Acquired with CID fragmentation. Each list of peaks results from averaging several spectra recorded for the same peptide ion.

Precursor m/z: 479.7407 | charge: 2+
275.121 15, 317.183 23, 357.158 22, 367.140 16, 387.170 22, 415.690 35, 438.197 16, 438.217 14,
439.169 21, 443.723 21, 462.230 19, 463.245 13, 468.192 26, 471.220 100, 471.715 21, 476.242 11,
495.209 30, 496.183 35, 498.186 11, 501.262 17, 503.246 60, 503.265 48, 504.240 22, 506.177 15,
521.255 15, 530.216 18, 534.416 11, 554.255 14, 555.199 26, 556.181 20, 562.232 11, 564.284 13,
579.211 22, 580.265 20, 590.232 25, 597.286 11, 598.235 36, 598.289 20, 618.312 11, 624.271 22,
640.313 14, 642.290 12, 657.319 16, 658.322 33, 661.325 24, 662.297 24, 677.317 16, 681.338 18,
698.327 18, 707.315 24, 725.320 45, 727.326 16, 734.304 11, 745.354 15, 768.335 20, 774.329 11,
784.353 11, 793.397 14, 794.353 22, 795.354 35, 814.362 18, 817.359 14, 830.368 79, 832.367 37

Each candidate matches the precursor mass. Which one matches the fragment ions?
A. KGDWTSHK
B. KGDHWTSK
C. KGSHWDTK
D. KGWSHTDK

Answer: B, KGDHWTSK. b and y ions matched in the spectrum: 4 for A, 8 for B, 3 for C and 3 for D.

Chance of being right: 0.99
What each peak is: 317.183 -> y3-H2O, 387.170 -> y6++, 415.690 -> y7++, 438.217 -> b4, 439.169 -> int. DHW, 471.220 -> precursor-NH3++, 471.715 -> precursor-NH3++ 13C, 496.183 -> int. GDHW, 503.265 -> y4-H2O, 504.240 -> y4-NH3, 521.255 -> y4, 624.271 -> b5, 640.313 -> y5-H2O, 658.322 -> y5, 707.315 -> b6-H2O, 725.320 -> b6, 794.353 -> b7-H2O, 795.354 -> b7-NH3, 830.368 -> y7